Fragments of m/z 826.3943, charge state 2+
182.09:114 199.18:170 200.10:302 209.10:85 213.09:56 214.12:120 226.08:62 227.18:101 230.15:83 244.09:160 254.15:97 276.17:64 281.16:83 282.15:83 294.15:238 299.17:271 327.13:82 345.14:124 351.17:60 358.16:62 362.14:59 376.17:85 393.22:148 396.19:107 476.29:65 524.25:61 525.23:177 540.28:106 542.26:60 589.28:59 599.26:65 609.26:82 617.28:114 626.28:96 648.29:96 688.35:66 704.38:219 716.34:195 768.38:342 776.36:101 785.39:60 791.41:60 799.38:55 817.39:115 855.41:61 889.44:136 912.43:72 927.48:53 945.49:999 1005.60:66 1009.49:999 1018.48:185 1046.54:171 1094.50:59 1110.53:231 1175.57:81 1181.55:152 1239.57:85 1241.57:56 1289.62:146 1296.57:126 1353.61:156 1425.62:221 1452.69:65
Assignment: QAVNETPGSPMFVM[Oxidation]K
Estimated confidence: confident
Chemical formula: C71H114N18O23S2; Theoretical neutral mass: 1650.7746 Da; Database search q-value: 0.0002; From protein: Acetyl-CoA carboxylase, mitochondrial (HFA1, P32874); Position in protein: 353-367; Species: Saccharomyces cerevisiae; Observed mass: 1650.774 Da
Identified fragments:
182.09 114 b_2-H2O
199.18 170 none
200.10 302 b_2
209.10 85 none
213.09 56 none
214.12 120 internal-VN
226.08 62 internal-NE-H2O
227.18 101 none
230.15 83 y_2-CH4SO
244.09 160 internal-NE
254.15 97 none
276.17 64 none
281.16 83 b_3-H2O
282.15 83 b_3-NH3
294.15 238 y_2
299.17 271 b_3
327.13 82 internal-NET-H2O
345.14 124 internal-NET
351.17 60 none
358.16 62 none
362.14 59 none
376.17 85 internal-PMF
393.22 148 y_3
396.19 107 b_4-NH3
476.29 65 y_4-CH4SO
524.25 61 b_5-H2O
525.23 177 b_5-NH3
540.28 106 y_4
542.26 60 b_5
589.28 59 none
599.26 65 none
609.26 82 none
617.28 114 internal-PGSPMF
626.28 96 b_6-NH3
648.29 96 none
688.35 66 none
704.38 219 y_6-CH4SO
716.34 195 none
768.38 342 y_6
776.36 101 none
785.39 60 none
791.41 60 y_7-CH4SO
799.38 55 none
817.39 115 parent-H2O++
855.41 61 y_7
889.44 136 none
912.43 72 y_8
927.48 53 none
945.49 999 y_9-CH4SO
1005.60 66 none
1009.49 999 y_9
1018.48 185 none
1046.54 171 y_10-CH4SO
1094.50 59 b_11-H2O
1110.53 231 y_10
1175.57 81 y_11-CH4SO
1181.55 152 none
1239.57 85 y_11
1241.57 56 b_12-H2O
1289.62 146 y_12-CH4SO
1296.57 126 none
1353.61 156 y_12
1425.62 221 none
1452.69 65 y_13

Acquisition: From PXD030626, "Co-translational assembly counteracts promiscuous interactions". The sample analysed here came from Saccharomyces cerevisiae. Conditions of this sample: material: affinity pull-down eluate. The peptides come from proteins digested with trypsin. Spectra were acquired on Orbitrap Fusion Lumos. Where isotope peaks gave a fragment's charge, it was converted to its singly charged m/z.